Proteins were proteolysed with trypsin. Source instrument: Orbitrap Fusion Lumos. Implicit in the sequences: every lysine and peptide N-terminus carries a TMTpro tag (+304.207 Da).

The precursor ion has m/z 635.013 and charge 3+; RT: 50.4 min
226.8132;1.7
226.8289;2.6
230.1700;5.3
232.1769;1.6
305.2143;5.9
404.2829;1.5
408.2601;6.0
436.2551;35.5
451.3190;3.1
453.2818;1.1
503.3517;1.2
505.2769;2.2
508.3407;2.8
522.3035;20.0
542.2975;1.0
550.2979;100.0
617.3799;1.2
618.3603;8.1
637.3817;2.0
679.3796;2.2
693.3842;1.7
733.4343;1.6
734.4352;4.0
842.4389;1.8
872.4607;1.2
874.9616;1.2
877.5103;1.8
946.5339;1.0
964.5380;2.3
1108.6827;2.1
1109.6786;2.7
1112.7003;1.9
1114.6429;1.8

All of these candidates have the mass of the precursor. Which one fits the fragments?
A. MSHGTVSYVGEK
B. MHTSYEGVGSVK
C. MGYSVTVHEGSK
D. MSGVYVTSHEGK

D, i.e. MSGVYVTSHEGK. Ion matches (b and y): 3 for A, 2 for B, 3 for C and 6 for D.

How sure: 0.99
Peak labels: b1 = 436.2551, a1 = 408.2601, intact tag = 305.2143, y1 = 451.3190, y2 = 508.3407, b4 = 679.3796, b2-H2O = 505.2769, y3 = 637.3817, b5 = 842.4389